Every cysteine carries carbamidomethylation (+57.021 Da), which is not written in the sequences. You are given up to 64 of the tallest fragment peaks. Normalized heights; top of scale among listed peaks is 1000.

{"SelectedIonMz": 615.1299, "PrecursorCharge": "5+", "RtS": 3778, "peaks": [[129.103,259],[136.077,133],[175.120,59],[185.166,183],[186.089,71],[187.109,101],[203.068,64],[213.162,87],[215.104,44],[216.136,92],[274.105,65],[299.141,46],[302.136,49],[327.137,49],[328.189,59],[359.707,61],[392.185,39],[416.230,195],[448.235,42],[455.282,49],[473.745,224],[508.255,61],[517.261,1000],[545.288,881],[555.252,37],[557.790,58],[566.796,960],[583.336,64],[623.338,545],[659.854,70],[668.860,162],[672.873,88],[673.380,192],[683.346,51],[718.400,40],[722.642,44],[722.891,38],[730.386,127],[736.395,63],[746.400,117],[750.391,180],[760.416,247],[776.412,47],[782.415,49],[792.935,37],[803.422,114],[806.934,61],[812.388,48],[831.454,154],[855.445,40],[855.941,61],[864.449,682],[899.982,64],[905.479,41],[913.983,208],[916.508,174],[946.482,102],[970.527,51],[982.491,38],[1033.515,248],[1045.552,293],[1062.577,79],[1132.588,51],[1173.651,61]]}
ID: ANLRQYGLEKYYLDVLVSDASKPSWR - 99%
Mods: none; Calculated mass: 3070.5876 Da; Mass error: +8.3 ppm; Share of listed intensity explained: 90%; Bonds covered: 21 of 25; Source protein: tRNA (guanine(10)-N(2))-methyltransferase TRMT11 (TRMT11, Q7Z4G4); Organism: Homo sapiens; Neutral mass: 3070.613 Da
What each peak is:
Imm-Y	136.08
y1	175.12
int(VL-CO)	185.17
b2	186.09
int(VS)	187.11
int(SD)	203.07
int(VL)	213.16
int(DV)	215.10
int(SK)	216.14
int(SDA)	274.11
int(YY-CO)	299.14
int(VSD)	302.14
int(YY)	327.14
y5-H2O++	328.19
int(YLD)	392.19
y7++	416.23
y3	448.24
y8++	473.75
y9-H2O++	508.26
y9++	517.26
y4	545.29
int(YYLD)	555.25
y10-H2O++	557.79
y10++	566.80
b5	583.34
y11++	623.34
b11-H2O++	659.85
b11++	668.86
y12++	672.87
y5	673.38
y13++	730.39
b6	746.40
b12++	750.39
y6	760.42
b7	803.42
b13++	806.93
y7	831.45
b14-H2O++	855.45
b14-NH3++	855.94
b14++	864.45
b15++	913.98
b8	916.51
y8	946.48
b16++	970.53
y9	1033.52
b9	1045.55
y10	1132.59
b10	1173.65

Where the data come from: The specimen is from Homo sapiens. The proteins had been digested by trypsin. Fragmentation used: HCD.